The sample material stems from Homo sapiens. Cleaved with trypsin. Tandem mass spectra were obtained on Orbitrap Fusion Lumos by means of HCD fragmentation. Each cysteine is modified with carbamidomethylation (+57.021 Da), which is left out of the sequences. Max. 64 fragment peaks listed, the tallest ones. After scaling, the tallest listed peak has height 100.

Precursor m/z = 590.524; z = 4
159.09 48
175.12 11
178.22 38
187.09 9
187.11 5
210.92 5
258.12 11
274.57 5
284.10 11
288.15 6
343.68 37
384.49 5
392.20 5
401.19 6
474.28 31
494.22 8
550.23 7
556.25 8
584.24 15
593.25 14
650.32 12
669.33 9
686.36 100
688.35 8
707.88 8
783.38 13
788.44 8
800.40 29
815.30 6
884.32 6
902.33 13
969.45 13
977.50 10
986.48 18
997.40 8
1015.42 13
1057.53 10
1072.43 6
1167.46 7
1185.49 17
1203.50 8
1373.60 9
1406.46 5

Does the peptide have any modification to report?
Yes, list a diglycine remnant of ubiquitin on K19.

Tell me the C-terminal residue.
It is arginine (R).

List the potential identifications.
* MSQSHEDSLTSVAWNPDGK(gg)R: 0.99

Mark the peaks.
immonium W (159.09); y1 (175.12); SV internal (187.11); AW internal (258.12); TSV internal (288.15); y5++ (343.68); y6-NH3++ (392.20); y3 (474.28); b11-H2O++ (593.25); y5-NH3 (669.33); y5 (686.36); y6-NH3 (783.38); y6 (800.40); b7 (815.30); b8-H2O (884.32); b8 (902.33); y7-NH3 (969.45); y7 (986.48); b9-H2O (997.40); b9 (1015.42); y8 (1057.53); b11-H2O (1185.49); b11 (1203.50); b13 (1373.60)